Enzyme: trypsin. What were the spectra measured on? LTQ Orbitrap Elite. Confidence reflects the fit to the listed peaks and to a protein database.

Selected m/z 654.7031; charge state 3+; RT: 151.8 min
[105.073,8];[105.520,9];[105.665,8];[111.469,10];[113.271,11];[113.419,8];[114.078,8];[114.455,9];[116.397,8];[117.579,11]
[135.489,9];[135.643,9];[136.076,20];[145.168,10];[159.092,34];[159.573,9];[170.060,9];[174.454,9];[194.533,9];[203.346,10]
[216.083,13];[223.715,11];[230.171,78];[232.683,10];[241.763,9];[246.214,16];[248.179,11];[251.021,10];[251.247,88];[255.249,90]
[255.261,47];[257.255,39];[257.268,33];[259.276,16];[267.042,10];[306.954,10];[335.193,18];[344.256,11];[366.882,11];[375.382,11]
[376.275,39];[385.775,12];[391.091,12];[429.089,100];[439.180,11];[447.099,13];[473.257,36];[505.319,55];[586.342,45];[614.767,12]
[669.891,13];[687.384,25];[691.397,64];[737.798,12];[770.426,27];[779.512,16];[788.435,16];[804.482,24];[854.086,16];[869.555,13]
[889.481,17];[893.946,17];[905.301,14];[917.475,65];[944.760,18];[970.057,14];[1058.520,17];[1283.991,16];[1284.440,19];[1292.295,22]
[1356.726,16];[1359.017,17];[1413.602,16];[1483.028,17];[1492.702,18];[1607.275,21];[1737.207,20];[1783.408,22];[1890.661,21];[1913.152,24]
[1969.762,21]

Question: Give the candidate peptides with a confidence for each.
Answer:
  [+229.1629]-ENLTTELQLWEK[+229.1629] (prob. 99%)

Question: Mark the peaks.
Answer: imm. W 159.092; intact tag 230.171; y1 376.275; b2 473.257; y2 505.319; b3 586.342; b4 687.384; y3 691.397; b5-H2O 770.426; b5 788.435; y4 804.482; a6 889.481; b6 917.475

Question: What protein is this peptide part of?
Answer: Glutathione S-transferase rho (A0A3Q2E7S7), residues 138 to 149.

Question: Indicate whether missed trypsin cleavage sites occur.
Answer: Missed cleavages: none.